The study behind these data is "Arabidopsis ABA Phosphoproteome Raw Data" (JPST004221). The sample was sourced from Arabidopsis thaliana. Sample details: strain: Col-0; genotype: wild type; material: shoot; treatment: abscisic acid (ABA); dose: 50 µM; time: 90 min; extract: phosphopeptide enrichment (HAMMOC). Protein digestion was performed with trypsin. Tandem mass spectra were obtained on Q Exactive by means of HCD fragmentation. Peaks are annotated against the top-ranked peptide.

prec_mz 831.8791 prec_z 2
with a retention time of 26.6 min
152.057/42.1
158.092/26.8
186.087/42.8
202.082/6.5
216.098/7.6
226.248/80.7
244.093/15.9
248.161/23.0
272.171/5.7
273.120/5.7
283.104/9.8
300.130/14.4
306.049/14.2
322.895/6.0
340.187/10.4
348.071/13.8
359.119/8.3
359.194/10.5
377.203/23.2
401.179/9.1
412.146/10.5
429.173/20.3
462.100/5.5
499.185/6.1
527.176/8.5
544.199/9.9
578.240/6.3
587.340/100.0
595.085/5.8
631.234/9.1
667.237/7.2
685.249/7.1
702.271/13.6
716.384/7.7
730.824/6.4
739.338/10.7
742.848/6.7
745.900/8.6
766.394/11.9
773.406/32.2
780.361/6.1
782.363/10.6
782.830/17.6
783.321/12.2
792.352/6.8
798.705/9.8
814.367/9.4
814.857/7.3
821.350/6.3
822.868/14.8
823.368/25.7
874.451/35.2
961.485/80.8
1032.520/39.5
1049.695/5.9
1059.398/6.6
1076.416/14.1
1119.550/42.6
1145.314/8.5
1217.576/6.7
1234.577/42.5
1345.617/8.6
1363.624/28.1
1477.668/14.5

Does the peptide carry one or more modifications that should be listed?
No, there is none to report.

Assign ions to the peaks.
y(2) +TK 248.16, y(3) +E 377.20, y(5) +PI 587.34, y(6) +E 716.38, y(7) +G 773.41, y(8) +T 874.45, y(9) +S 961.49, y(10) +A 1032.52, y(11) +S 1119.55, y(12) +D 1234.58, y(13) +E 1363.62, y(14) +N 1477.67, y(14)^2 739.34, b(2) +NA 186.09, b(3) +N 300.13, b(4) +E 429.17, b(5) +D 544.20, b(6) +S 631.23, b(7) +A 702.27, b(11) 1076.42, y(3)-18 359.19, y(13)-18 1345.62, y(14)-17^2 730.82, b(3)-17 283.10, b(4)-17 412.15, b(5)-17 527.18, b(7)-17 685.25, b(11)-17 1059.40, a(2) 158.09, a(4) 401.18, p-18^2 822.87, p-17^2 823.37, int NE-28 216.10, int NE 244.09, int EPI 340.19, int NED 359.12

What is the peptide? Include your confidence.
NANEDSASTGEPIETK 99%

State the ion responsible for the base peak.
The signal at m/z 587.340 corresponds to y(5), namely the last 5 residues (PIETK), charge 1+.

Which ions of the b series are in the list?
b2, b3, b4, b5, b6, b7 and b11.

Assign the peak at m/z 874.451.
For m/z 874.451, the assignment is y(8): the last 8 residues (TGEPIETK), charge 1+.